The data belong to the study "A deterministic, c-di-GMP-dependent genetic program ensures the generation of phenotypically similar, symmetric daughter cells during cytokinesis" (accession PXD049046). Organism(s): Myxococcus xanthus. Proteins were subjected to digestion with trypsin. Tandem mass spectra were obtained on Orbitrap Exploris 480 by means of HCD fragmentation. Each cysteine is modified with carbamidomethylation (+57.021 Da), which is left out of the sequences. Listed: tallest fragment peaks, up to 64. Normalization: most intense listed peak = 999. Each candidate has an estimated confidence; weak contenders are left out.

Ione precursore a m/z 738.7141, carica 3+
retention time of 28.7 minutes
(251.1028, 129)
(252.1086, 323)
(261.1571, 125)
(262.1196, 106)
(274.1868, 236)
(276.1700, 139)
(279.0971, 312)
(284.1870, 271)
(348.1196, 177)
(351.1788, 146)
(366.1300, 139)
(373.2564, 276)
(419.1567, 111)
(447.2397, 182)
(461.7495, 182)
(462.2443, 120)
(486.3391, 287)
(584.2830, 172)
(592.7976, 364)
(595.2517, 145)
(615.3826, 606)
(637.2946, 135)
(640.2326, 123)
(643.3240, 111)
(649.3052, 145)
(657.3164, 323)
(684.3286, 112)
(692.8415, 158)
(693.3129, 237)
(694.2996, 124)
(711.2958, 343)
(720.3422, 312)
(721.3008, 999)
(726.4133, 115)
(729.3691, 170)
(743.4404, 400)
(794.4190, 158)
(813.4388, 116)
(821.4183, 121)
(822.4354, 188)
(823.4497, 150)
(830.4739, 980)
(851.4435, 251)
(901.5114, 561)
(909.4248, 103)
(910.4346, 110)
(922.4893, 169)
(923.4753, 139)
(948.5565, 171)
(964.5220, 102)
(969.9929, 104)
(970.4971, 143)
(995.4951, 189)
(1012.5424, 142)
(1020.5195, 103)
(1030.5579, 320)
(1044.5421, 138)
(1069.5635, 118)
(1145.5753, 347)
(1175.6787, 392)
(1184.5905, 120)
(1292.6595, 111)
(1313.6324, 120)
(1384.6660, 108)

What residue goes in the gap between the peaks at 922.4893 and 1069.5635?
Peak-to-peak difference 147.0742; matches phenylalanine (F), residue mass 147.0684.

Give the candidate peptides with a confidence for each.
{"KFPHLNANFDEASQELVVR": 0.99}

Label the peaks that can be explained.
262.12 internal-NF | 274.19 y2 | 276.17 b2 | 373.26 y3 | 461.75 b8(2+) | 462.24 internal-PHLN | 486.34 y4 | 584.28 b10-NH3(2+) | 592.80 b10(2+) | 615.38 y5 | 657.32 b11(2+) | 684.33 b12-NH3(2+) | 692.84 b12(2+) | 726.41 y6-NH3 | 743.44 y6 | 813.44 y7-NH3 | 830.47 y7 | 901.51 y8 | 922.49 b8 | 969.99 y17(2+) | 970.50 y17(2+) isotope | 1012.54 y9-H2O | 1020.52 b18(2+) | 1030.56 y9 | 1069.56 b9 | 1145.58 y10 | 1184.59 b10 | 1292.66 y11 | 1313.63 b11 | 1384.67 b12

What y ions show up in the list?
y2, y3, y4, y5, y6, y7, y8, y9, y10, y11 and y17.

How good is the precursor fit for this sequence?
The calculated m/z is 738.7149, so the error is -1.1 ppm.

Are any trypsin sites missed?
Missed cleavage count: 1; located after K1.